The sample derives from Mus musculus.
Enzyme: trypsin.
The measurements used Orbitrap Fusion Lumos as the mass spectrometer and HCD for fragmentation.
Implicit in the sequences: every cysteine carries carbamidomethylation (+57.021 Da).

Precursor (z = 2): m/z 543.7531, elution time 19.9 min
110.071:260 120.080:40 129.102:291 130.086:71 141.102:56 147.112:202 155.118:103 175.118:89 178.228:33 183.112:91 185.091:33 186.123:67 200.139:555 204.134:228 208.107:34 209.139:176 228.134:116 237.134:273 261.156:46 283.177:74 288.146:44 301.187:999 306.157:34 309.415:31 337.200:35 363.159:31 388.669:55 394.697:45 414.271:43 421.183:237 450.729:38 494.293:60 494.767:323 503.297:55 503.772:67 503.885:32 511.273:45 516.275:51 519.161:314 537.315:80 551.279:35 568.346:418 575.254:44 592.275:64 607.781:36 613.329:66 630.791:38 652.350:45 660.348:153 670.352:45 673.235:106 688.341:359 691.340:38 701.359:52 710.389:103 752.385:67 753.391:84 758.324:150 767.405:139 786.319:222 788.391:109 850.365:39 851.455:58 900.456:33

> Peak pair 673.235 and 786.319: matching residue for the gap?
Delta = 113.084; match: leucine or isoleucine (L/I) (residue mass 113.084).

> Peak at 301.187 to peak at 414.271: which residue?
Gap: 113.084 | Match: leucine or isoleucine (L/I) | Residue mass: 113.084

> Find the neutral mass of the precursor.
Evaluating 2 × (m/z − 1.00728) gives 1085.492 Da.

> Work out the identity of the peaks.
y1 (147.112) | y2 (204.134) | y3 (301.187) | y4 (414.271) | y6 (568.346) | y8 (850.365) | b2 (237.134) | b4 (519.161) | b6 (673.235) | b7 (786.319) | y1-H2O (129.102) | y1-NH3 (130.086) | y2-H2O (186.123) | y3-H2O (283.177) | y9-H3PO4 (851.455) | b3-H3PO4 (306.157) | b4-H3PO4 (421.183) | b6-H3PO4 (575.254) | b7-H3PO4 (688.341) | a2 (209.139) | a7 (758.324) | p-H3PO4 2+ (494.767) | imm(H) (110.071)

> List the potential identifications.
HVS[Phospho]DPGLPGK (prob. 99%)